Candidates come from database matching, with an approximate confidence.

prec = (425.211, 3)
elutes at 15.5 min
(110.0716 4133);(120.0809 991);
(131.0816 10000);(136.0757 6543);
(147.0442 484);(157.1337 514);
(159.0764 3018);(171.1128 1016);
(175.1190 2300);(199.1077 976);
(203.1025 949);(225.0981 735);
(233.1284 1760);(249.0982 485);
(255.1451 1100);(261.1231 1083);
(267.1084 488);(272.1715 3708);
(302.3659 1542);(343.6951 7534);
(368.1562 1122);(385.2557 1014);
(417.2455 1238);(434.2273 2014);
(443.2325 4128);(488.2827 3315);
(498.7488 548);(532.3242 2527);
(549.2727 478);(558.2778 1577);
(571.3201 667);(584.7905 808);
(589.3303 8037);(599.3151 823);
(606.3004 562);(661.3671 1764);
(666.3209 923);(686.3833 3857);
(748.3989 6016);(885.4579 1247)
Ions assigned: 175.1190 [y1], 272.1715 [y2], 385.2557 [y3], 532.3242 [y4], 661.3671 [y5], 748.3989 [y6], 885.4579 [y7], 443.2325 [y7²⁺], 558.2778 [y9²⁺], 159.0764 [b2], 255.1451 [y2-NH3], 434.2273 [y7-H2O²⁺], 498.7488 [y8-H2O²⁺], 549.2727 [y9-H2O²⁺], 584.7905 [y10-H2O²⁺], 131.0816 [a2], 225.0981 [int. HS], 249.0982 [int. EH-H2O], 267.1084 [int. EH], 368.1562 [int. TEH], 110.0716 [immonium H], 120.0809 [immonium F]
Leading candidate: SATEHSEFIPR, probability 0.99
Chemical formula: C55H84N16O19
Monoisotopic mass: 1272.6099 Da
Explained intensity: 55%
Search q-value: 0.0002
Specificity: one end was not made by the enzyme
Residues whose order the peaks leave open: S1-A2, T3-E4

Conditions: The material is from Legionella pneumophila. Cleavage enzyme: trypsin. Note that the data were acquired on Q Exactive with HCD fragmentation.